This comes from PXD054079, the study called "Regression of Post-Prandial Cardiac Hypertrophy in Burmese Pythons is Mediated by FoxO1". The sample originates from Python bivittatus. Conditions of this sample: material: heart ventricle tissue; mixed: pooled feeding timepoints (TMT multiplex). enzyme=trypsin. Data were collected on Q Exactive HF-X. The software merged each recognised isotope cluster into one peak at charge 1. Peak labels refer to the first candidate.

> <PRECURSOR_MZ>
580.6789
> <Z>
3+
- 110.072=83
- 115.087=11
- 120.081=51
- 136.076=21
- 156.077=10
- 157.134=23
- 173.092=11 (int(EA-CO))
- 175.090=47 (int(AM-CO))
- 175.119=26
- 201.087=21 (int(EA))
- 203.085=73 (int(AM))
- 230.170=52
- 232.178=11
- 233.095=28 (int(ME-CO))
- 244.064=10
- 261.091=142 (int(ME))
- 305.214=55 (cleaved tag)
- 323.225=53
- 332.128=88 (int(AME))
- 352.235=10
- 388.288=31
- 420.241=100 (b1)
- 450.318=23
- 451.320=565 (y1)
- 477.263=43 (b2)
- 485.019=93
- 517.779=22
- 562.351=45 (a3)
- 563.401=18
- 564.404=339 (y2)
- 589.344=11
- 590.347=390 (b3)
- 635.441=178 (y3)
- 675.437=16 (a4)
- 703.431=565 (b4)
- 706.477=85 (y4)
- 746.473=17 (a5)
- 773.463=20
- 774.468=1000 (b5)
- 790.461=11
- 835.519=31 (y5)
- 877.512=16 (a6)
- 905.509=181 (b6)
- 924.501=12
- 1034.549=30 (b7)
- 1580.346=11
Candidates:
* [TMTpro]-N[Deamidated]GIIAMEAALK[TMTpro] - very strong, 99%
PTMs: a TMTpro tag on the N-terminus, deamidation on N1 and a TMTpro tag on K11 | Elemental formula: C65[13C]14H136N14[15N]4O22S | Error: +0.0 ppm | Intensity explained: 87% | Backbone bonds with an ion: 10 of 10 | Taxon: Python bivittatus